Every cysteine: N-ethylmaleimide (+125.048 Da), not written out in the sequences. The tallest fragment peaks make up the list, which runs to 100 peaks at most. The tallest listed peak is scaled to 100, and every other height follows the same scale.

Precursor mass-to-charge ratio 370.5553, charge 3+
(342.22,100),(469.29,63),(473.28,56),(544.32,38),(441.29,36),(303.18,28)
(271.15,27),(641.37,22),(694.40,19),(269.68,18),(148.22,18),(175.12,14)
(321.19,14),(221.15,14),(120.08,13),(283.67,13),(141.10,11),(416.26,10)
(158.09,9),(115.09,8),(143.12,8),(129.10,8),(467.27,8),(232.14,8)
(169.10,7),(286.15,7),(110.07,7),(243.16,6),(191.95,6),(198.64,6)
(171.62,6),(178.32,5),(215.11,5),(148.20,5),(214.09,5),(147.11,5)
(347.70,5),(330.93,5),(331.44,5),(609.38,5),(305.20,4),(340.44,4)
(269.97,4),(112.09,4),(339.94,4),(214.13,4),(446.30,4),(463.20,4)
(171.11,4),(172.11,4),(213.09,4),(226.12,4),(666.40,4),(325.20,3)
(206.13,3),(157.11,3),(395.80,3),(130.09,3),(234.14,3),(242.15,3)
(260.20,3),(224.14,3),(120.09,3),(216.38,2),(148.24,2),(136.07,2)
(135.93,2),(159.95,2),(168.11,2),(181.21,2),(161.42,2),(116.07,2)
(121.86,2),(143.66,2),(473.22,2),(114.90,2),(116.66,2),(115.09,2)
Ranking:
1) GRGVVPAGLAGR: 0.99
Modified residues: none | Theoretical neutral mass: 1108.6465 Da | Error: -2.2 ppm | Explained intensity: 56% | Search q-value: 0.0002 | Measured neutral mass: 1108.644 Da | Residues whose order the peaks leave open: G1-R2
Peak assignments:
469.29: b5
473.28: y5
544.32: y6
441.29: a5
303.18: y3
271.15: b3
641.37: y7
694.40: b8
175.12: y1
321.19: y7++
283.67: b6++
141.10: int. PA-CO
416.26: y4
158.09: y1-NH3
143.12: int. GL-CO
232.14: y2
169.10: int. PA
286.15: y3-NH3
243.16: a3
215.11: y2-NH3
347.70: b8++
112.09: R-NH3 immonium
214.13: b2
171.11: int. GL
226.12: int. PAG
666.40: a8
157.11: y1-H2O
242.15: int. AGL

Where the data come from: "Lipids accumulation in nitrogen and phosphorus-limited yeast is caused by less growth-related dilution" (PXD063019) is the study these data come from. Species in the dataset: Yarrowia lipolytica and Rhodotorula toruloides. Protease for the digest: trypsin. MS2 fragmentation method: HCD.